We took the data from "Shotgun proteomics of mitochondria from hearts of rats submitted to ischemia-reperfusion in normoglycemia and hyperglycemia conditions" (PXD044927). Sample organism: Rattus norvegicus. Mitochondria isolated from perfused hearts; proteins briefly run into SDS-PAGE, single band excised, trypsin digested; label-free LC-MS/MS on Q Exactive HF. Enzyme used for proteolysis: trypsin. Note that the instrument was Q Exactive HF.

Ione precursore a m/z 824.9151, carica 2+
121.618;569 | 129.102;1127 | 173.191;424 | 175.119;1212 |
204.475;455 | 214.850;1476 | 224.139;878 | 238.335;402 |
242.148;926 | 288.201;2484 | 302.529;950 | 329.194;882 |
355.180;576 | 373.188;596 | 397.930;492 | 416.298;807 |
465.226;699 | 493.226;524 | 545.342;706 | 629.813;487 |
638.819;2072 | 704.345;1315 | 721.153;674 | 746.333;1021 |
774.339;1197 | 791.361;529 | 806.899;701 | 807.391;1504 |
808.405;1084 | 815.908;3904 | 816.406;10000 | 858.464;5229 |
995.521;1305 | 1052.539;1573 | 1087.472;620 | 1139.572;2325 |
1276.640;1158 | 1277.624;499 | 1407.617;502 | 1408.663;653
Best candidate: QLMHSGHPSEKEIR (0.99)
PTMs: none; Theoretical neutral mass: 1647.8151 Da; Bond coverage: 9 of 13; Protein: Spectrin beta chain (Sptbn1, A6JQC5); Observed mass: 1647.816 Da; Order taken from the database: Q1-L2, P8-E10, K11-E12
Peaks accounted for: y1 175.119, b2-18 224.139, b2 242.148, y2 288.201, b3-18 355.180, b3 373.188, b4-17 493.226, y4 545.342, y11-18^2 629.813, y11^2 638.819, y12^2 704.345, b7-17 774.339, b7 791.361, prec-18^2 815.908, prec-17^2 816.406, y7 858.464, y8 995.521, y9 1052.539, b10-17 1087.472, y10 1139.572, y11 1276.640